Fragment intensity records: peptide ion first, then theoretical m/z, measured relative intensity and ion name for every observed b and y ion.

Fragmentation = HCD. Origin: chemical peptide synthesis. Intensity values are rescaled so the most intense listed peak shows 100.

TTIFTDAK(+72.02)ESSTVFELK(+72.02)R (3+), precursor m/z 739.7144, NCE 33
(764.430,100) <y(5)+>
(175.119,35) <y(1)+>
(863.499,31) <y(6)+>
(617.362,27) <y(4)+>
(964.546,20) <y(7)+>
(1138.610,20) <y(9)+>
(488.319,18) <y(3)+>
(1267.653,17) <y(10)+>
(1051.578,16) <y(8)+>
(203.103,14) <b(2)+>
(375.235,12) <y(2)+>
(1058.544,11) <y(17)++>
(950.483,9) <b(8)+>
(679.330,6) <b(6)+>
(316.187,6) <b(3)+>
(750.367,5) <b(7)+>
(564.303,4) <b(5)+>
(382.719,4) <y(5)++>
(1079.526,3) <b(9)+>
(463.255,3) <b(4)+>

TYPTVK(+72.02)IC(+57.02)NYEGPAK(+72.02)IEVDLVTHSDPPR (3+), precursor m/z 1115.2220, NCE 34
(369.224,100) <y(3)+>
(175.119,30) <y(1)+>
(1364.680,14) <y(12)+>
(1477.765,14) <y(13)+>
(809.390,10) <y(7)+>
(1021.543,8) <y(9)+>
(1136.569,7) <y(10)+>
(1235.638,6) <y(11)+>
(708.342,5) <y(6)+>
(908.458,5) <y(8)+>
(265.118,5) <b(2)+>
(923.489,4) <y(16)++>
(1902.992,4) <y(17)+>

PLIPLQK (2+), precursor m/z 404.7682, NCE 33
(211.144,100) <b(2)+>
(485.308,80) <y(4)+>
(275.171,27) <y(2)+>
(598.392,24) <y(5)+>
(324.228,16) <b(3)+>
(147.113,15) <y(1)+>
(388.255,12) <y(3)+>
(421.281,10) <b(4)+>
(711.476,7) <y(6)+>
(534.365,3) <b(5)+>

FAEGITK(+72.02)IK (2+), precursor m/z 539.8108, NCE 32
(219.113,100) <b(2)+>
(860.509,67) <y(7)+>
(731.466,64) <y(6)+>
(147.113,61) <y(1)+>
(561.361,32) <y(4)+>
(931.546,31) <y(8)+>
(260.197,20) <y(2)+>
(674.445,19) <y(5)+>
(460.313,15) <y(3)+>
(410.216,14) <b(7)++>
(405.177,8) <b(4)+>
(619.309,6) <b(6)+>
(281.184,4) <y(4)++>
(348.155,3) <b(3)+>
(337.726,2) <y(5)++>
(366.237,2) <y(6)++>

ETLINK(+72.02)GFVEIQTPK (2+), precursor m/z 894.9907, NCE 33
(1018.557,100) <y(9)+>
(1332.716,66) <y(11)+>
(244.166,48) <y(2)+>
(344.182,39) <b(3)+>
(1218.673,32) <y(10)+>
(345.213,32) <y(3)+>
(814.467,31) <y(7)+>
(231.098,30) <b(2)+>
(715.398,30) <y(6)+>
(586.356,27) <y(5)+>
(473.272,22) <y(4)+>
(961.535,18) <y(8)+>
(1445.800,12) <y(12)+>
(147.113,11) <y(1)+>
(771.425,8) <b(6)+>
(571.309,7) <b(5)+>
(457.266,5) <b(4)+>
(1316.710,4) <b(11)+>
(975.515,4) <b(8)+>
(1558.884,3) <y(13)+>
(609.840,2) <y(10)++>
(666.862,2) <y(11)++>
(830.469,2) <y(14)++>

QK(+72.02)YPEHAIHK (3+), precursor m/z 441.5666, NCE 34
(416.227,100) <y(7)++>
(147.113,52) <y(1)+>
(605.352,45) <y(5)+>
(284.172,44) <y(2)+>
(468.293,40) <y(4)+>
(831.447,26) <y(7)+>
(329.182,23) <b(2)+>
(734.394,19) <y(6)+>
(303.180,18) <y(5)++>
(397.256,18) <y(3)+>
(492.245,17) <b(3)+>
(497.759,11) <y(8)++>
(588.793,8) <b(9)++>
(367.701,7) <y(6)++>
(589.298,6) <b(4)+>
(295.153,5) <b(4)++>

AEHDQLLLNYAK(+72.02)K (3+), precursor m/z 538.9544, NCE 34
(694.315,100) <b(6)+>
(581.231,52) <b(5)+>
(695.372,51) <y(5)+>
(418.266,49) <y(3)+>
(807.400,47) <b(7)+>
(347.229,46) <y(2)+>
(581.329,45) <y(4)+>
(147.113,38) <y(1)+>
(808.456,28) <y(6)+>
(453.173,15) <b(4)+>
(338.146,8) <b(3)+>
(291.168,3) <y(4)++>
(291.119,3) <b(5)++>

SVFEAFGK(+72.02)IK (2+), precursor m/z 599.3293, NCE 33
(735.440,100) <y(6)+>
(1011.551,69) <y(8)+>
(664.403,49) <y(5)+>
(864.483,48) <y(7)+>
(517.334,40) <y(4)+>
(187.108,38) <b(2)+>
(260.197,10) <y(2)+>
(460.313,9) <y(3)+>
(334.176,9) <b(3)+>
(147.113,8) <y(1)+>
(463.219,3) <b(4)+>
(534.256,2) <b(5)+>
(332.705,1) <y(5)++>
(681.324,1) <b(6)+>
(368.224,1) <y(6)++>
(1110.619,1) <y(9)+>
(526.277,1) <b(9)++>

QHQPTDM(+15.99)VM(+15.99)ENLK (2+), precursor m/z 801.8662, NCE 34
(1343.536,100) <b(11)+>
(147.113,91) <y(1)+>
(1229.493,66) <b(10)+>
(728.813,51) <b(12)++>
(260.197,47) <y(2)+>
(1100.450,43) <b(9)+>
(374.240,35) <y(3)+>
(503.282,12) <y(4)+>
(1456.620,11) <b(12)+>
(266.125,11) <b(2)+>

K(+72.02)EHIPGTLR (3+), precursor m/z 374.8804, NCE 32
(467.225,100) <b(3)+>
(272.166,91) <y(5)++>
(543.325,86) <y(5)+>
(446.272,50) <y(4)+>
(175.119,37) <y(1)+>
(580.309,16) <b(4)+>
(389.251,10) <y(3)+>
(330.166,10) <b(2)+>
(288.203,5) <y(2)+>
(397.238,5) <y(7)++>
(234.116,5) <b(3)++>
(461.759,3) <y(8)++>
(734.383,2) <b(6)+>
(656.409,1) <y(6)+>
(290.658,1) <b(4)++>
(328.708,1) <y(6)++>
(144.605,1) <y(2)++>
(793.468,1) <y(7)+>

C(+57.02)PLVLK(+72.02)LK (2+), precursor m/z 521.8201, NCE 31
(573.397,100) <y(4)+>
(441.805,90) <y(7)++>
(672.465,88) <y(5)+>
(785.549,83) <y(6)+>
(147.113,45) <y(1)+>
(460.313,37) <y(3)+>
(882.602,29) <y(7)+>
(260.197,27) <y(2)+>
(336.736,3) <y(5)++>
(393.278,2) <y(6)++>
(783.443,1) <b(6)+>
(448.767,1) <b(7)++>
(583.327,1) <b(5)+>

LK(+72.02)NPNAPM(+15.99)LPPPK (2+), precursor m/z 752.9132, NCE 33
(438.271,100) <y(4)+>
(314.207,69) <b(2)+>
(1077.576,62) <y(10)+>
(428.250,35) <b(3)+>
(795.443,34) <y(7)+>
(1191.619,33) <y(11)+>
(341.218,26) <y(3)+>
(539.292,16) <y(10)++>
(244.166,13) <y(2)+>
(866.480,13) <y(8)+>
(980.523,8) <y(9)+>
(710.383,7) <b(6)+>
(551.355,5) <y(5)+>
(147.113,4) <y(1)+>
(398.225,2) <y(7)++>
(1067.555,2) <b(9)+>
(596.313,2) <y(11)++>
(954.471,1) <b(8)+>
(698.391,1) <y(6)+>
(433.744,1) <y(8)++>

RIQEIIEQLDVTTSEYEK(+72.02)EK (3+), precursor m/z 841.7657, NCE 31
(1063.523,100) <y(17)++>
(897.420,58) <y(6)+>
(640.378,55) <b(5)+>
(1186.547,52) <y(9)+>
(753.462,46) <b(6)+>
(984.452,39) <y(7)+>
(768.377,31) <y(5)+>
(527.294,30) <b(4)+>
(1085.500,27) <y(8)+>
(1010.563,26) <b(8)+>
(882.504,22) <b(7)+>
(476.271,20) <y(3)+>
(147.113,18) <y(1)+>
(1238.674,17) <b(10)+>
(276.155,16) <y(2)+>
(605.314,13) <y(4)+>
(619.841,12) <b(10)++>
(1400.643,10) <y(11)+>
(398.251,8) <b(3)+>
(669.375,6) <b(11)++>
(821.396,3) <y(13)++>
(505.785,3) <b(8)++>
(878.460,3) <b(15)++>
(1337.742,2) <b(11)+>
(1438.790,2) <b(12)+>
(543.253,2) <y(8)++>